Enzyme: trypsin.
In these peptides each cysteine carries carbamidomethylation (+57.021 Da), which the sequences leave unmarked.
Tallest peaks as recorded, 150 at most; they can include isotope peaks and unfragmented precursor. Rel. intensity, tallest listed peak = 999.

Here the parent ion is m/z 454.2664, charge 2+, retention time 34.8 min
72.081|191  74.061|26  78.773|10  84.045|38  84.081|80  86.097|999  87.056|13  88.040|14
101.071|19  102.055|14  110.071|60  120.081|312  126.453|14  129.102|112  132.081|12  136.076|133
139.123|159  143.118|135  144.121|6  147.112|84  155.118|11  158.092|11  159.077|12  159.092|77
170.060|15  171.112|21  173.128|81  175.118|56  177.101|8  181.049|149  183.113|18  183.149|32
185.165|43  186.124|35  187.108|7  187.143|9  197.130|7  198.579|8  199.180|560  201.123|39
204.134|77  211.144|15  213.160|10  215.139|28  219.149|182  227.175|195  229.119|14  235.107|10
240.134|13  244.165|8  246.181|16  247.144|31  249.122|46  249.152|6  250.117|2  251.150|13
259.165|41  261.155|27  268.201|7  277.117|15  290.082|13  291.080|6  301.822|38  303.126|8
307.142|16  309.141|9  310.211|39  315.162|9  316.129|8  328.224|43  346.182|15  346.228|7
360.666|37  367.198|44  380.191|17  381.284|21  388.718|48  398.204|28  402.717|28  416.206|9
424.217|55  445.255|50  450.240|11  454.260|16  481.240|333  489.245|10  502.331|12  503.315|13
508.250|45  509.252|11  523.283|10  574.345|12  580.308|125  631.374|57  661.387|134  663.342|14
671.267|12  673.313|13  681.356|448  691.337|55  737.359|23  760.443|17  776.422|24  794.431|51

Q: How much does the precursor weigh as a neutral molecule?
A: That works out to 906.518 Da: (m/z − 1.00728) × 2.

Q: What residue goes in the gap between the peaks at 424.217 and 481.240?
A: The step is 57.023; glycine (G) has residue mass 57.021 and matches it.

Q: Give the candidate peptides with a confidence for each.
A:
1. LLTVGGYGK	secure, 99%

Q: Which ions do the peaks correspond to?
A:
y1: 147.112
y2: 204.134
y3: 367.198
y4: 424.217
y5: 481.240
y6: 580.308
y7: 681.356
b2: 227.175
b3: 328.224
y1-H2O: 129.102
y2-H2O: 186.124
y2-NH3: 187.108
y7-H2O: 663.342
y8-H2O: 776.422
y8-H2O²⁺: 388.718
b3-H2O: 310.211
a2: 199.180
parent-H2O²⁺: 445.255
int(TV-CO): 173.128
int(TV-H2O): 183.113
int(LT-CO): 187.143
int(LT-H2O): 197.130
int(TV): 201.123
int(LT): 215.139
immonium V: 72.081
immonium T: 74.061
immonium K-NH3: 84.081
immonium L/I: 86.097
immonium Y: 136.076

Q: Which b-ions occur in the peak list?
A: b2 and b3.

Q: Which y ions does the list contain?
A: y1, y2, y3, y4, y5, y6 and y7.

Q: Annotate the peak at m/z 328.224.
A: The ion b3 accounts for m/z 328.224: the first 3 residues (LLT), charge 1+.

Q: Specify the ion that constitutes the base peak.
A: The ion observed at m/z 86.097 is immonium L/I. It represents the immonium ion of leucine or isoleucine.